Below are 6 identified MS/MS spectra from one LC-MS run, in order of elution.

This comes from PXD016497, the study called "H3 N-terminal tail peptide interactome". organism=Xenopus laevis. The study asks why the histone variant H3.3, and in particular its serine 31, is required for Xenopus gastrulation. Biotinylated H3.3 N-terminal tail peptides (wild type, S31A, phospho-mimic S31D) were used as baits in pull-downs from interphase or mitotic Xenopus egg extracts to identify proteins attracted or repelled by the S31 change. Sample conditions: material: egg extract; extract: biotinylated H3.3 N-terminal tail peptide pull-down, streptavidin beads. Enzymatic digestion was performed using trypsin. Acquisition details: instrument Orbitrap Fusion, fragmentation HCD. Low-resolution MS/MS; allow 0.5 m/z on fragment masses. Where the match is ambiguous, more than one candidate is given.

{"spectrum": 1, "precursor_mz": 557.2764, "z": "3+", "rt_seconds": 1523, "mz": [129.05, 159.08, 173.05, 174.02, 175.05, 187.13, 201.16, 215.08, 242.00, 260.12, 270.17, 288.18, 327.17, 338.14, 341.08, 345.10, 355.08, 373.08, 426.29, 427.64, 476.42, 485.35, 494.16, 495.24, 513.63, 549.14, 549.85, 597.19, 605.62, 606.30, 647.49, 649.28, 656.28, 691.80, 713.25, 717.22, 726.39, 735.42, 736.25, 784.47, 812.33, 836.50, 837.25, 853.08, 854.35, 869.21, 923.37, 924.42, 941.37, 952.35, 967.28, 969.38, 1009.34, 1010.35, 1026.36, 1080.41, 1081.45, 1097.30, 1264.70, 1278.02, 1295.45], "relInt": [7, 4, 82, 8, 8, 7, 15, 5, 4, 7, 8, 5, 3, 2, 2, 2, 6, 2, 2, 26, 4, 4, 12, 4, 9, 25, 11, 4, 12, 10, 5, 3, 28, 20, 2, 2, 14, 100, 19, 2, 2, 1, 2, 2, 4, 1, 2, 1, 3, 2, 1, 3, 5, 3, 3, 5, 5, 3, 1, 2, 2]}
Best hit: SLSATIAGDTSGDYRR
ID confidence: high, 99%
Molecular formula: C68H112N22O27; Precursor mass error: +0.4 ppm; Bond coverage: 10 of 15; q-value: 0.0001; Source protein: Annexin (anxa7.S, A0AA97PYN2); Protein's organism: Xenopus laevis; Residues the ladder does not order: S1-L2, T10-D13, Y14-R15
Matched peaks: {"735.42": "y14^2+", "173.05": "a2", "656.28": "y12^2+", "427.64": "y7^2+", "549.14": "y10^2+", "691.80": "y13^2+", "201.16": "b2", "726.39": "y14-H2O^2+", "494.16": "y3", "605.62": "y11^2+", "513.63": "y9^2+", "175.05": "y1", "270.17": "b3-H2O", "260.12": "a3", "1080.41": "y10-NH3", "1009.34": "y9-NH3", "288.18": "b3", "854.35": "y7", "485.35": "y8^2+", "495.24": "y3 M+1", "649.28": "y5-NH3", "1097.30": "y10", "1010.35": "y9-NH3 M+1", "969.38": "y8", "1026.36": "y9"}

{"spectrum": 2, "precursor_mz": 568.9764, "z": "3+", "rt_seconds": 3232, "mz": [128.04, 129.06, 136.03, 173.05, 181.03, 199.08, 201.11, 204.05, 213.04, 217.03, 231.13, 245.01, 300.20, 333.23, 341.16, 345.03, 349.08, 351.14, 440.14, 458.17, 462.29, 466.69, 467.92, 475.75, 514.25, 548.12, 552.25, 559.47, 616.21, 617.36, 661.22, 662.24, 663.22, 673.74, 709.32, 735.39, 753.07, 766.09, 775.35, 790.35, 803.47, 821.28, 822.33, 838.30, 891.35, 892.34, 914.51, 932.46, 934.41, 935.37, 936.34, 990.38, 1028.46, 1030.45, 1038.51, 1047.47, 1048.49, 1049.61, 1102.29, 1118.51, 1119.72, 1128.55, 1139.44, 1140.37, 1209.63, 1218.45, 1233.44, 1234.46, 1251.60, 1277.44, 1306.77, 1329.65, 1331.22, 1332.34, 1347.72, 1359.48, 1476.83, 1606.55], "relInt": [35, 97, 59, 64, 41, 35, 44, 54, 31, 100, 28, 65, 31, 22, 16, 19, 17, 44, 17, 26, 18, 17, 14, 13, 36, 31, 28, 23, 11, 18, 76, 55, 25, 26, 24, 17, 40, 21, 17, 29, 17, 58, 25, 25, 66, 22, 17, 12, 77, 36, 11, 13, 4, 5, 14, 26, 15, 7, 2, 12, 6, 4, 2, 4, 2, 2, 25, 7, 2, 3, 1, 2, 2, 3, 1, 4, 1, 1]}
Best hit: VTSAIDAILSADSASRK
ID confidence: high, 99%
Molecular formula: C71H125N21O27; Precursor mass error: +1.2 ppm; Bond coverage: 11 of 16; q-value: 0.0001; Residues the ladder does not order: S10-D12, A14-K17
Matched peaks: {"129.06": "y1-H2O", "934.41": "y9", "173.05": "a2", "821.28": "y8", "201.11": "b2", "753.07": "y15^2+", "935.37": "y9 M+1", "548.12": "y5", "231.13": "y4^2+", "1047.47": "y10", "673.74": "y13^2+", "822.33": "y8 M+1", "1233.44": "y12", "709.32": "y14^2+", "617.36": "y12^2+", "803.47": "y16^2+", "341.16": "b4-H2O", "1048.49": "y10 M+1", "1118.51": "y11", "1234.46": "y12 M+1", "1030.45": "y10-NH3", "1329.65": "y13-NH3", "1139.44": "b12-H2O"}

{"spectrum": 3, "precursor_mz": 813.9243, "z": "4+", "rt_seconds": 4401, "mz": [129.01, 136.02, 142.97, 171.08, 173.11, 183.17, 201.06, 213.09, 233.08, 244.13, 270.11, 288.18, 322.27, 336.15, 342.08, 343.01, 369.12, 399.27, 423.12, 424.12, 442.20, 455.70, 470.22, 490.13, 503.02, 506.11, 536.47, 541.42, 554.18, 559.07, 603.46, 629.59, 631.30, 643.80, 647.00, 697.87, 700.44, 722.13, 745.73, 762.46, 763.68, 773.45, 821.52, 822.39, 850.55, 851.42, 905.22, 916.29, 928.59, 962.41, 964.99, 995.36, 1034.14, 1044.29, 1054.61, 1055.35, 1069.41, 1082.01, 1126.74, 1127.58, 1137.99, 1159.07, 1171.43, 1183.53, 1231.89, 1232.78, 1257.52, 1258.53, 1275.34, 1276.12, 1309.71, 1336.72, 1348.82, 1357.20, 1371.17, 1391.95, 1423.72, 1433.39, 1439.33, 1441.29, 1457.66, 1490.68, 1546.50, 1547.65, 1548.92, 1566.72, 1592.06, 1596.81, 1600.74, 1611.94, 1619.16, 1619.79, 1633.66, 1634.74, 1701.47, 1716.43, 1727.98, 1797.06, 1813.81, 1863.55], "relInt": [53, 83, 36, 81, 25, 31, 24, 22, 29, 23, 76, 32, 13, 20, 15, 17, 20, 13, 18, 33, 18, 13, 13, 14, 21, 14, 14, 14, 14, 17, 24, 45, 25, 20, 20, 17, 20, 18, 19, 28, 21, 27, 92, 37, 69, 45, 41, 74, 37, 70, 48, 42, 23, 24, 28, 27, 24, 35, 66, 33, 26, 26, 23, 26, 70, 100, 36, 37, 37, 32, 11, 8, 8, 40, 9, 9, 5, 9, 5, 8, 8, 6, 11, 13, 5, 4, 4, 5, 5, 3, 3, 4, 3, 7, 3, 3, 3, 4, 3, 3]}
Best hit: GIVVTAYSPLGSPDRPWAKPEDPSLLEETK
ID confidence: high, 99%
Molecular formula: C147H230N36O47; Precursor mass error: -1.0 ppm; Bond coverage: 12 of 29; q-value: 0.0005; Residues the ladder does not order: G1-I2, A6-Y7, G11-S12, P13-K19, P20-D22, P23-L26, E27-K30
Matched peaks: {"821.52": "y22^3+", "136.02": "immonium Y", "171.08": "b2", "270.11": "b3", "916.29": "y8", "1231.89": "y22^2+", "962.41": "y26^3+", "850.55": "y23^3+", "1126.74": "y20^2+", "129.01": "y1-H2O", "995.36": "y27^3+", "1275.34": "y23^2+", "928.59": "y25^3+", "142.97": "a2", "1257.52": "y11", "1054.61": "y18^2+", "1183.53": "y21^2+", "369.12": "b4", "442.20": "a5", "506.11": "y4", "470.22": "b5", "1391.95": "y25^2+"}

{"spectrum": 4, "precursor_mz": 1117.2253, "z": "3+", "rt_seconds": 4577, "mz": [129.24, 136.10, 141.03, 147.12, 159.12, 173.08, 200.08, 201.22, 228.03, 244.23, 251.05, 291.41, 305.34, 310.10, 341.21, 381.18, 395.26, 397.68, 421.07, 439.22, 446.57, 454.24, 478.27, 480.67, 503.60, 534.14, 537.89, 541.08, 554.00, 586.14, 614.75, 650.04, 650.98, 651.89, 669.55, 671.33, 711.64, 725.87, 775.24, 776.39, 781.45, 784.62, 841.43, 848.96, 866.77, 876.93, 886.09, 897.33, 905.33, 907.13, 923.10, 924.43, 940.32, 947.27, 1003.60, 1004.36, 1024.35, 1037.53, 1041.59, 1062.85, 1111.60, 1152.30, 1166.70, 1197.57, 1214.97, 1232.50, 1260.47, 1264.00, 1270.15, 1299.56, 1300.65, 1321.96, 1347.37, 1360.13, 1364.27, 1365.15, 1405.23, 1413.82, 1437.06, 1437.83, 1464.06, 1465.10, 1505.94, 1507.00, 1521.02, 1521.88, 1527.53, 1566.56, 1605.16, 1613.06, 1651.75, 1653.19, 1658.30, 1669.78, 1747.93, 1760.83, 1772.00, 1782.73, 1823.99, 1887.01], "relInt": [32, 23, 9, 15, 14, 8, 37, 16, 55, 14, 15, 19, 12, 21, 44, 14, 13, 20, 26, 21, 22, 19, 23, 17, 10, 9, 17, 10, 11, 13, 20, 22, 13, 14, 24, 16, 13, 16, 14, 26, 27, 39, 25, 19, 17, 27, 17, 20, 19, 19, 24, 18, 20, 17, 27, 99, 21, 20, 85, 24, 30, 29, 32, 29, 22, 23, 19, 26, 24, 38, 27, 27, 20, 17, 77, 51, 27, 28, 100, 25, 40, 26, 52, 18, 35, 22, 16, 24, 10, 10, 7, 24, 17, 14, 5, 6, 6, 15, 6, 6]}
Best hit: NIIHGSDSVDSANKEIALWFKDEELVEYK
ID confidence: high, 99%
Molecular formula: C150H229N37O50; Precursor mass error: +0.8 ppm; Bond coverage: 13 of 28; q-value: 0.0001; Source protein: Nucleoside diphosphate kinase A2 (P70011); Protein's organism: Xenopus laevis; Residues the ladder does not order: N1-I2, G5-S6, D7-S8, V9-E15, A17-W19, D22-V26
Matched peaks: {"1437.06": "y25^2+", "1041.59": "y27^3+", "1364.27": "y23^2+", "228.03": "b2", "341.21": "b3", "784.62": "b15^2+", "1299.56": "y10", "200.08": "a2", "1521.02": "b27^2+", "1152.30": "y9", "1300.65": "y10 M+1", "1264.00": "y21^2+", "421.07": "y3-H2O", "478.27": "b4", "136.10": "immonium Y", "439.22": "y3", "310.10": "y2", "1024.35": "y8", "905.33": "b9-H2O", "1782.73": "y14", "147.12": "y1", "159.12": "immonium W", "775.24": "b15-H2O^2+", "1669.78": "y13", "1651.75": "y13-H2O"}

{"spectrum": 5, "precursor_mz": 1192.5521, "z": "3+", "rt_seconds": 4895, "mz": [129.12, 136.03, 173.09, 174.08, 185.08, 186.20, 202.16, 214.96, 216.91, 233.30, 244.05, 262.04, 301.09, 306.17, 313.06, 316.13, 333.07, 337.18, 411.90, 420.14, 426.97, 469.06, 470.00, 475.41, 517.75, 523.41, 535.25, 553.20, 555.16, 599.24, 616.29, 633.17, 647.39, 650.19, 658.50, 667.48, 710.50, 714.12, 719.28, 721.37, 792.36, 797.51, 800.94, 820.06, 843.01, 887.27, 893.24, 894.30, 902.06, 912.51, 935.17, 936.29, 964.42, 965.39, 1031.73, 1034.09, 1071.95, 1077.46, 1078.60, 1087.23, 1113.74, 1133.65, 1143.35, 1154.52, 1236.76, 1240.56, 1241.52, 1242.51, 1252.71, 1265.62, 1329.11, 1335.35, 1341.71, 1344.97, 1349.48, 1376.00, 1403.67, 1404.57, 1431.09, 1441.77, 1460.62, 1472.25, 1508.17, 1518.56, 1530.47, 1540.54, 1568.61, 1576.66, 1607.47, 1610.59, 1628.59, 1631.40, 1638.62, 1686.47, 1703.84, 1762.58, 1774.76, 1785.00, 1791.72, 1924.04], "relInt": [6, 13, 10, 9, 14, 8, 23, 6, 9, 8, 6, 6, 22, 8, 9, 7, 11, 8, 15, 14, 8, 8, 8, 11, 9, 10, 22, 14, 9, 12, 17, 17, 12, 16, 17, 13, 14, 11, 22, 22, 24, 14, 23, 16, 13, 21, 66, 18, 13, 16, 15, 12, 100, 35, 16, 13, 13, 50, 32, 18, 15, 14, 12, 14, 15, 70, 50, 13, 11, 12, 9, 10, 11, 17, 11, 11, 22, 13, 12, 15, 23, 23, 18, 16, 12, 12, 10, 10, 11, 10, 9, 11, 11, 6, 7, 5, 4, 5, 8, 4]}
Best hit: SNVANFPGHSGPVSCIAFSENGYYLATAADDSSVK
ID confidence: high, 99%
Molecular formula: C156H231N41O54S; Precursor mass error: +0.9 ppm; Bond coverage: 17 of 34; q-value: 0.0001; Residues the ladder does not order: S1-N2, A4-N5, P7-A17, F18-S19, E20-N21, A26-T27, S33-K35
Matched peaks: {"964.42": "y10", "1240.56": "y12", "893.24": "y9 or b18^2+", "1241.52": "y12 M+1", "1077.46": "y11", "965.39": "y10 M+1", "1078.60": "y11 M+1", "792.36": "y8", "1460.62": "y14", "202.16": "b2", "1472.25": "y29^2+", "535.25": "y5", "721.37": "y7", "301.09": "b3", "1403.67": "y13", "1087.23": "b22^2+", "616.29": "b6-NH3", "820.06": "b17^2+", "650.19": "y6", "420.14": "y4", "185.08": "b2-NH3", "1404.57": "y13 M+1", "136.03": "immonium Y", "1638.62": "b17 or y32^2+", "333.07": "y3", "1703.84": "y16", "316.13": "y3-NH3", "129.12": "y1-H2O", "244.05": "b5^2+"}

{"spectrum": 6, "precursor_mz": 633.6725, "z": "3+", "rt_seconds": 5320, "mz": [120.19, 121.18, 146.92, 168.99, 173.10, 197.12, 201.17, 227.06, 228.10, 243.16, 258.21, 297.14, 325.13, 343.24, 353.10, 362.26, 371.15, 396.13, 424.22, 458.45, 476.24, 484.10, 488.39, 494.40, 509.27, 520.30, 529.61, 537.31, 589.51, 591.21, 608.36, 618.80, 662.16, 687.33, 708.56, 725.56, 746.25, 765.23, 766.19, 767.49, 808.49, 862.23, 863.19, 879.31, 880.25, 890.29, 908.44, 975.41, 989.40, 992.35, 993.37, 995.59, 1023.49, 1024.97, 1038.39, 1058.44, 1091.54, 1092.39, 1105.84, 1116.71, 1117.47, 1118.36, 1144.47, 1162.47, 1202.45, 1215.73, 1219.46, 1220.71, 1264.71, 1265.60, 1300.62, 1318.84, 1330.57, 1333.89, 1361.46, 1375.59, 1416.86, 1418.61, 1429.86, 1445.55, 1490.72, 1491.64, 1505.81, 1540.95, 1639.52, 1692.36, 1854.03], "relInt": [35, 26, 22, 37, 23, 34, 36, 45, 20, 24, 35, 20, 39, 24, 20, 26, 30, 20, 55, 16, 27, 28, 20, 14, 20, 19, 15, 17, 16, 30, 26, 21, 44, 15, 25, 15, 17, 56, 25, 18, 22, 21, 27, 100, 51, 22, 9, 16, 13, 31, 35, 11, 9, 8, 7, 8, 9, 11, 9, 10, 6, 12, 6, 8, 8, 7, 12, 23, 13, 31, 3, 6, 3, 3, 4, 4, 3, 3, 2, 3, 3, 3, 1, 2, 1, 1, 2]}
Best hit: ISLGLPVGAVINCADNTGGK
ID confidence: high, 99%
Molecular formula: C81H139N23O27S; Precursor mass error: +1.3 ppm; Bond coverage: 14 of 19; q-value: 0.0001; Source protein: Large ribosomal subunit protein uL14 (rpl23.S, Q6GNH1); Protein's organism: Xenopus laevis; Residues the ladder does not order: I1-S2, L3-G4, P6-V7, T17-G19
Matched peaks: {"879.31": "y9", "765.23": "y8", "880.25": "y9 M+1", "662.16": "y7", "201.17": "b2", "992.35": "y10", "371.15": "b4", "591.21": "y6", "476.24": "y5", "362.26": "y4", "766.19": "y8 M+1", "708.56": "y15^2+", "173.10": "a2", "146.92": "y1", "808.49": "b9", "862.23": "y9-NH3", "353.10": "b4-H2O", "537.31": "y11-H2O^2+", "1219.46": "y13", "1091.54": "y11", "1202.45": "y13-NH3", "1162.47": "y12", "1144.47": "y12-H2O", "1300.62": "y14-H2O"}